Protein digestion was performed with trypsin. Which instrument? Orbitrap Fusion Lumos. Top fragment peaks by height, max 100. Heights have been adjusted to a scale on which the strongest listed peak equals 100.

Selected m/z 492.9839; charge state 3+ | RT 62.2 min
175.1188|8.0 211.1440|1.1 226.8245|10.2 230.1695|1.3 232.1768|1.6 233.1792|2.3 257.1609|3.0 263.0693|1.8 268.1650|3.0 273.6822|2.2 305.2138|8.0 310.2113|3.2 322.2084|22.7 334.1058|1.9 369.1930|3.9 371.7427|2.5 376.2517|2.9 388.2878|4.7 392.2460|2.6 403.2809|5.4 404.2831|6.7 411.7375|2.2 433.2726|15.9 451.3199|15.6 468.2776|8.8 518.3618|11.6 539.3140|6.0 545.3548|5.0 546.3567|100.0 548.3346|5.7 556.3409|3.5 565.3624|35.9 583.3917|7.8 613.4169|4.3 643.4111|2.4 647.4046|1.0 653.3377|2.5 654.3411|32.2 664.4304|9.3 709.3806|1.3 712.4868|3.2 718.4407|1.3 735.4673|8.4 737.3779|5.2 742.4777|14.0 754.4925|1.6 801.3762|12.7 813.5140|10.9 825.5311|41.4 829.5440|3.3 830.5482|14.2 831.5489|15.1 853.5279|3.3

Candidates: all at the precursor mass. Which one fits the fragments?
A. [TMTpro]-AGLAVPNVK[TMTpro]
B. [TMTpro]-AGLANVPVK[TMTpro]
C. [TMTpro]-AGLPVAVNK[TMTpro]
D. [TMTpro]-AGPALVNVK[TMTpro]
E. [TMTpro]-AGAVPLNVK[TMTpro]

Selected: C, [TMTpro]-AGLPVAVNK[TMTpro]. The counts of b and y ions that match are 6 for A, 4 for B, 10 for C, 5 for D and 5 for E.

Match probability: 0.99
What each peak is:
- 451.3199: y1
- 565.3624: y2
- 664.4304: y3
- 735.4673: y4
- 376.2517: b1
- 433.2726: b2
- 546.3567: b3
- 643.4111: b4
- 742.4777: b5
- 813.5140: b6
- 548.3346: y2-NH3
- 647.4046: y3-NH3
- 718.4407: y4-NH3
- 518.3618: a3
- 211.1440: int LP
- 268.1650: int GLP
- 310.2113: int LPV
- 305.2138: whole tag